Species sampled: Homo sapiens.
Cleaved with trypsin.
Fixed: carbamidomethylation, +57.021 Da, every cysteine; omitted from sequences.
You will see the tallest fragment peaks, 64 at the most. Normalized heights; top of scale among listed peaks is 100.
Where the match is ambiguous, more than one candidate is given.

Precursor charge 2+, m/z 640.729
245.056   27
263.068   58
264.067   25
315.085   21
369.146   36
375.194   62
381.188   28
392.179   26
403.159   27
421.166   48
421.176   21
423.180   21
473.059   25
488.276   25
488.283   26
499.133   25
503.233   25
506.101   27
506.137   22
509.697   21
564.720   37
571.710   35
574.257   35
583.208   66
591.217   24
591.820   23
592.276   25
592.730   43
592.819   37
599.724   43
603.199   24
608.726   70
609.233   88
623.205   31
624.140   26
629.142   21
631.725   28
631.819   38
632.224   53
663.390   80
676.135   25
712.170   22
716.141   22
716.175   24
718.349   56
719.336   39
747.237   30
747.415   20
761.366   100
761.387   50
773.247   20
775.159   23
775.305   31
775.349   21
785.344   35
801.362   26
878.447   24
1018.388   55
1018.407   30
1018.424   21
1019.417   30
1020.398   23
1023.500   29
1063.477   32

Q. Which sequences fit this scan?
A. DM[Oxidation]Y[Phospho]GDDLEAR
How sure: secure

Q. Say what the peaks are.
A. b2-H2O (245.056), b2 (263.068), y3 (375.194), y4 (488.283), b3 (506.101), y8²⁺ (509.697), y9²⁺ (583.208), prec-CH4SO²⁺ (608.726), prec-CH4SO²⁺ 13C (609.233), prec-H2O²⁺ (631.725), prec-NH3²⁺ (632.224), y6 (718.349), b6-H2O (775.159), y7 (775.349), y8 (1018.388)